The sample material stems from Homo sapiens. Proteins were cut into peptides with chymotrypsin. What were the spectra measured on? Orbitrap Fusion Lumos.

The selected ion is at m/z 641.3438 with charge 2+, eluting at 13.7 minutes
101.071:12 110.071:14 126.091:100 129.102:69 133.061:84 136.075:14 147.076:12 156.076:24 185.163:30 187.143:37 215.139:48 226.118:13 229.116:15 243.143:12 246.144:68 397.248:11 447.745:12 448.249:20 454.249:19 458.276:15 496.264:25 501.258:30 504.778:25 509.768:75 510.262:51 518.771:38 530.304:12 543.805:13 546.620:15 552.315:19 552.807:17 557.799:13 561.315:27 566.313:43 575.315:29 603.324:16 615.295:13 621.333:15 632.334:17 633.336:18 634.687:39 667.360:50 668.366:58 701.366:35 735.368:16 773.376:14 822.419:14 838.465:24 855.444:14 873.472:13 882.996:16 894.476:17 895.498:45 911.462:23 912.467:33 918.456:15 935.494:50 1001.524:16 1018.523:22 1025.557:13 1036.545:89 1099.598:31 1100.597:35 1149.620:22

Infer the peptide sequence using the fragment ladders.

The precursor sits at m/z 641.3438 with charge 2+, so the neutral mass is 1280.673 Da.

Starting from a proton (1.007), the b series reads from the N-terminus:
b2 243.143: +242.136 = a mass that would fit E + L/I, or K + N
b4 458.276: +215.133 = a mass that would fit K + S
b5 621.333: +163.057 = Y
b6 735.368: +114.035 = N
b7 822.419: +87.051 = S
b8 935.494: +113.075 = L/I
b9 1036.545: +101.051 = T
b10 1149.620: +113.075 = L/I
Last b -> MH+ - H2O (whole peptide): 114.05 = N

Combined: [242.136][215.133]YNSLTLN. These steps give only the mass of each gap. L is written for L/I.

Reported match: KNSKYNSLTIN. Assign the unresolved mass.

KN weighs 242.138, for the gap of 242.136.
SK weighs 215.127, for the gap of 215.133.
Whole peptide: calculated 1280.672 Da, measured 1280.673.

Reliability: firm
Ions assigned: 133.061 [y1], 136.075 [imm(Y)], 226.118 [b2-NH3], 229.116 [y2-NH3], 243.143 [b2], 246.144 [y2], 458.276 [b4], 509.768 [b9-H2O++], 510.262 [b9-NH3++], 518.771 [b9++], 566.313 [b10-H2O++], 575.315 [b10++], 603.324 [b5-H2O], 621.333 [b5], 632.334 [precursor-H2O++], 735.368 [b6], 822.419 [b7], 918.456 [b8-NH3], 935.494 [b8], 1018.523 [b9-H2O], 1036.545 [b9], 1149.620 [b10]